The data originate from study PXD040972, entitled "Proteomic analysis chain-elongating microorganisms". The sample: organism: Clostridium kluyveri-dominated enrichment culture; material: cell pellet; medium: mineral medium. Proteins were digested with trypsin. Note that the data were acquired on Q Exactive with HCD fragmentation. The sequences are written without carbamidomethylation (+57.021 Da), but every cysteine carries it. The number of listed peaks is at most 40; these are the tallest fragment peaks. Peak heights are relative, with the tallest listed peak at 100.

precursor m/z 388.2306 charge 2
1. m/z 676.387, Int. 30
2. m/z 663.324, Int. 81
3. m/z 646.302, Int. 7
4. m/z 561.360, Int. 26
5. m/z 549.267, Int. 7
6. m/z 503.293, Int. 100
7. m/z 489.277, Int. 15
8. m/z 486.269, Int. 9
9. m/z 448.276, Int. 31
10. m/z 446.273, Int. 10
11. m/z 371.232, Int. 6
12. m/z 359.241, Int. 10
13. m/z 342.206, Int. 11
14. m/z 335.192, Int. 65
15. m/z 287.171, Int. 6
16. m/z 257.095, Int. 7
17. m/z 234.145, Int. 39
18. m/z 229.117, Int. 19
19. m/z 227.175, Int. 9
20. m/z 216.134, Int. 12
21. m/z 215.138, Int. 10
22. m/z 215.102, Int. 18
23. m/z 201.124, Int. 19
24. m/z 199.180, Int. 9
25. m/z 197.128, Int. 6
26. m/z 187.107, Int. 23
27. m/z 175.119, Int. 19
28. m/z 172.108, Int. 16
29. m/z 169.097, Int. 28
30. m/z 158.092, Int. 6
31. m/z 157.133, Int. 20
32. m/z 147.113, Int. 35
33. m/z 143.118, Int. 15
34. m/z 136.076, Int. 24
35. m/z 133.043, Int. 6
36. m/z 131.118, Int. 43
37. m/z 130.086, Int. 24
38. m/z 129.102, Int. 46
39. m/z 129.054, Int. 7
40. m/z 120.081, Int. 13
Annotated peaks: 147.11 [y1]; 234.15 [y2]; 335.19 [y3]; 448.28 [y4]; 561.36 [y5]; 676.39 [y6]; 215.10 [b2]; 129.10 [y1-H2O]; 130.09 [y1-NH3]; 216.13 [y2-H2O]; 187.11 [a2]
Potential peptides:
- VDIITSK, 99%
Elemental formula: C34H62N8O12; Theoretical neutral mass: 774.4487 Da; Explained intensity: 39%